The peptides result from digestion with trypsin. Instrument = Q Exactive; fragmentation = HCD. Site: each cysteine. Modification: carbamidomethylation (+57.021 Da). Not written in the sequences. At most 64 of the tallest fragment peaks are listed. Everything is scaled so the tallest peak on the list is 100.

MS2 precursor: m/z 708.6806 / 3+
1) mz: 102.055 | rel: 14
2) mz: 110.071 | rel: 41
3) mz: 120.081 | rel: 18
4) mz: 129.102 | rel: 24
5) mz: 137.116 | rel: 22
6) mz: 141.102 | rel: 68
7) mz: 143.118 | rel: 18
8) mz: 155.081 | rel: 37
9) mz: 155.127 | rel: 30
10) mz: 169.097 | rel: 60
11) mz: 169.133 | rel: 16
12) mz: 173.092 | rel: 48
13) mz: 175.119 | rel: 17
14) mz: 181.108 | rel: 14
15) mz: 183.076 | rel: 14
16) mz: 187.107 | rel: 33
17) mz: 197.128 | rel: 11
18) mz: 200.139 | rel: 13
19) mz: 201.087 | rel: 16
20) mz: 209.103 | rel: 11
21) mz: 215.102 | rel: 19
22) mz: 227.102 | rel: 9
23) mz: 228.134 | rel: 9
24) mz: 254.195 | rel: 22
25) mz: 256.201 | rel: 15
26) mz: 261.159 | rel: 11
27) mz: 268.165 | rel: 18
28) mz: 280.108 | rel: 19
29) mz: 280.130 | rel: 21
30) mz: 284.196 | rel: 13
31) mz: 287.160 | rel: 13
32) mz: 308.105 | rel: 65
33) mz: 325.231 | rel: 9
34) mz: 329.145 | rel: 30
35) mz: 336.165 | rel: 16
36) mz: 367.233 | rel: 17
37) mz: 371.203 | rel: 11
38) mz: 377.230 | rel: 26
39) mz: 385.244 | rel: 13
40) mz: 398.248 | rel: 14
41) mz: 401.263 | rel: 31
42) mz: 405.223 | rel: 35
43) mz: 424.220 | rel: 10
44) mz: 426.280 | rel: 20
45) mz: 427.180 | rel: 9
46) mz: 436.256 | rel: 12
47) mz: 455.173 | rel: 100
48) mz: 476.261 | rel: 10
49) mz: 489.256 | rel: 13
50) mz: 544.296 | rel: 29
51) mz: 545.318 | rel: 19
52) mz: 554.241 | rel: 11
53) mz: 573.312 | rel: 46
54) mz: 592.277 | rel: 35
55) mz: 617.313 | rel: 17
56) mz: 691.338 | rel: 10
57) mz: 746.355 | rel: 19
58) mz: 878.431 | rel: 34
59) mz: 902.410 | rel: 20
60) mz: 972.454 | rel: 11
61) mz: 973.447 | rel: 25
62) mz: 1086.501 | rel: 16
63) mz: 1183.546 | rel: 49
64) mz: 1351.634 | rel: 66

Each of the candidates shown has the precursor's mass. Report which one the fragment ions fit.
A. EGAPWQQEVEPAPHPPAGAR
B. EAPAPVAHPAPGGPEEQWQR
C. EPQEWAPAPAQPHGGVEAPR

B, sequence EAPAPVAHPAPGGPEEQWQR. Matches (b and y ions) = 1 for A, 11 for B and 2 for C.

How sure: high
Fragment assignments:
102.055,a1+
110.071,Imm-H
173.092,a2+
175.119,y1+
183.076,b2-H2O+
201.087,b2+
268.165,APV internal
280.130,b3-H2O+
405.223,PVAH internal
436.256,PAPVA internal
489.256,y3+
573.312,PAPVAH internal
592.277,y10++
617.313,y4+
746.355,y5+
878.431,y16++
972.454,y7+
1086.501,y9+
1183.546,y10+
1351.634,y12+